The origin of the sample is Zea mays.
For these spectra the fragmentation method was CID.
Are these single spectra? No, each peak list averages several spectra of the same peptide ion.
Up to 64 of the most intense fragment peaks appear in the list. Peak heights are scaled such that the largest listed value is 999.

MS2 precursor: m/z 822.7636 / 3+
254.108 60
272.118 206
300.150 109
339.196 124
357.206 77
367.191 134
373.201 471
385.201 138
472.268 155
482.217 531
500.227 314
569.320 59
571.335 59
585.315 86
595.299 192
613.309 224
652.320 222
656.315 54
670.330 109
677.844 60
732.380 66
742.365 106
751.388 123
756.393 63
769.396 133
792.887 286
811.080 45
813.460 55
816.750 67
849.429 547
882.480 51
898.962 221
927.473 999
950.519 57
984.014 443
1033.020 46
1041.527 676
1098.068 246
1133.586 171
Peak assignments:
y3	373.201
y4	472.268
y5	571.335
y7	813.460
y8	950.519
y11^2+	677.844
y12^2+	742.365
y13^2+	792.887
y14^2+	849.429
y15^2+	898.962
y16^2+	927.473
y17^2+	984.014
y18^2+	1041.527
y19^2+	1098.068
y19^3+	732.380
y20^2+	1133.586
b3	272.118
b4	385.201
b5	500.227
b6	613.309
b7	670.330
b8	769.396
b9	882.480
y18-17^2+	1033.020
b3-18	254.108
b4-18	367.191
b5-18	482.217
b6-18	595.299
b7-18	652.320
b8-18	751.388
a4	357.206
a6	585.315
p-18^3+	816.750
int. ALD	300.150
Plausible peptides:
#1 EAALDLGVLTEQEFHELVVPEK	99%
Bond coverage: 15 of 21